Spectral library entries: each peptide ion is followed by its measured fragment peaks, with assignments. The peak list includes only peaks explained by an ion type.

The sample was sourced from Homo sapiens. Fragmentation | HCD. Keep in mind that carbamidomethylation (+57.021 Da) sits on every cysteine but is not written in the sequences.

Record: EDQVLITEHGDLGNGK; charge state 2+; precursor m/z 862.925
```
1253.657,53 = y_12
1140.560,50 = y_11
1027.480,75 = y_10
926.426,11 = y_9
797.386,37 = y_8
660.332,28 = y_7
643.315,8 = y_7-NH3
603.305,9 = y_6
585.288,16 = b_5
568.268,7 = b_5-NH3
488.281,28 = y_5
472.200,61 = b_4
454.191,29 = b_4-H2O
444.209,8 = a_4
399.201,7 = y_8++
375.198,9 = y_4
373.134,100 = b_3
355.124,66 = b_3-H2O
343.162,12 = internal DQV
318.177,9 = y_3
310.113,8 = internal HGD
245.075,7 = b_2
244.092,25 = internal DQ
227.066,15 = b_2-H2O
204.135,12 = y_2
147.112,64 = y_1
130.086,32 = y_1-NH3
129.102,93 = y_1-H2O
```
Conf.: 0.99

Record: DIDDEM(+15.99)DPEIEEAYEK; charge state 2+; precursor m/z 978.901
```
1498.632,4 = y_12
1370.594,15 = y_11 13C
1369.587,14 = y_11
1305.583,5 = y_11-CH4SO
1222.559,32 = y_10
1107.524,100 = y_9
946.901,4 = precursor-CH4SO++
881.425,12 = y_7
850.279,11 = b_7
768.346,36 = y_6
750.328,3 = y_6-H2O
735.250,4 = b_6
639.298,18 = y_5
621.284,5 = y_5-H2O
588.216,11 = b_5
570.205,3 = b_5-H2O
560.219,4 = a_5
554.263,4 = y_9++
510.259,19 = y_4
507.143,15 = internal DDEM(+15.99)
469.229,4 = internal PEIE
459.174,9 = b_4
439.219,19 = y_3
392.114,10 = internal DEM(+15.99)
374.103,11 = internal DEM(+15.99)-H2O
360.106,9 = internal DDE
344.145,13 = b_3
342.093,3 = internal DDE-H2O
276.156,15 = y_2
263.071,3 = internal M(+15.99)D
258.145,5 = y_2-H2O
231.063,9 = internal DD
229.119,20 = b_2
227.102,3 = internal PE
201.124,44 = a_2
147.113,5 = y_1
136.077,2 = immonium Y
130.087,1 = y_1-NH3
129.103,3 = y_1-H2O
```
Conf.: 0.99

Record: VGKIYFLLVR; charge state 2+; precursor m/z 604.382
```
1108.692,5 = y_9
1051.677,3 = y_8
923.576,54 = y_7
810.490,100 = y_6
647.427,29 = y_5
561.340,4 = b_5
554.848,10 = y_9++
537.311,2 = internal IYFL
526.339,15 = y_8++
517.827,2 = y_8-NH3++
500.359,11 = y_4
462.272,1 = internal GKIY
424.224,6 = internal IYF
398.278,37 = b_4
387.272,6 = y_3
380.266,10 = b_4-H2O
374.246,1 = internal FLL
370.281,5 = a_4
299.209,4 = internal GKI
285.194,18 = b_3
274.189,2 = y_2
227.176,4 = internal LL
199.181,8 = internal LL-CO
186.125,35 = internal GK
175.120,9 = y_1
157.097,2 = b_2
136.076,6 = immonium Y
129.103,65 = a_2
120.081,1 = immonium F
```
Conf.: 0.99

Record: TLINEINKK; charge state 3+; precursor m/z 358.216
```
745.417,43 = y_6
728.388,16 = y_6-NH3
631.378,16 = y_5
613.369,3 = y_5-H2O
502.335,12 = y_4
486.299,4 = y_8++
429.755,21 = y_7++
421.243,3 = y_7-NH3++
389.248,16 = y_3
373.214,11 = y_6++
372.225,3 = y_3-NH3
356.232,2 = internal INK
341.215,18 = internal LIN
275.208,5 = y_2
244.092,8 = internal NE
243.145,9 = internal NK
228.135,11 = internal IN
227.175,2 = internal LI
215.139,14 = b_2
200.140,2 = internal IN-CO
199.180,16 = internal LI-CO
197.129,4 = b_2-H2O
187.144,100 = a_2
147.113,11 = y_1
130.086,4 = y_1-NH3
129.102,20 = y_1-H2O
```
Conf.: 0.99